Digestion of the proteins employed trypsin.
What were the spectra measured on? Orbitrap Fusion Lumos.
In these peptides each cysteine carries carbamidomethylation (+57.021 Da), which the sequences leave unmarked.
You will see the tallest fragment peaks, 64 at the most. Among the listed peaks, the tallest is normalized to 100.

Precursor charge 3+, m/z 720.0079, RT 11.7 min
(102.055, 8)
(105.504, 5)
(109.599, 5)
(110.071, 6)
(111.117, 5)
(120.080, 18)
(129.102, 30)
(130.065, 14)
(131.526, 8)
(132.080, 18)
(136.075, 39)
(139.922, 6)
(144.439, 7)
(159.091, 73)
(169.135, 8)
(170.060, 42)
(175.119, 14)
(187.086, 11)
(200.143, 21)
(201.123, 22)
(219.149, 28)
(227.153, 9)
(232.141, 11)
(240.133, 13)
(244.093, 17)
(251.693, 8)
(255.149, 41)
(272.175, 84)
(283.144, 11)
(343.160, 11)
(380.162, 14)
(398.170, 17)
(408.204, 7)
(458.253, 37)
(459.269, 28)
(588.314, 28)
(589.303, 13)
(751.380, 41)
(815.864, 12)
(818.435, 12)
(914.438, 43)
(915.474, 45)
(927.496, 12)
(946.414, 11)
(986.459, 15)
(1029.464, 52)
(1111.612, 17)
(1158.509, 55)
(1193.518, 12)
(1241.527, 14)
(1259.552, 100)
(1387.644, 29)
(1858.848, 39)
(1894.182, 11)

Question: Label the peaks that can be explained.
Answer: 175.119 [y1], 232.141 [y2], 459.269 [y4], 588.314 [y5], 751.380 [y6], 914.438 [y7], 1029.464 [y8], 1158.509 [y9], 1259.552 [y10], 1387.644 [y11], 815.864 [y13(2+)], 1858.848 [y15], 986.459 [y16(2+)], 1241.527 [y10-H2O], 272.175 [a2], 244.093 [NE internal], 343.160 [DIN internal], 102.055 [imm. E], 136.075 [imm. Y], 159.091 [imm. W]

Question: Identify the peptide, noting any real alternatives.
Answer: WLDINEKTEDYYENLGR, 99%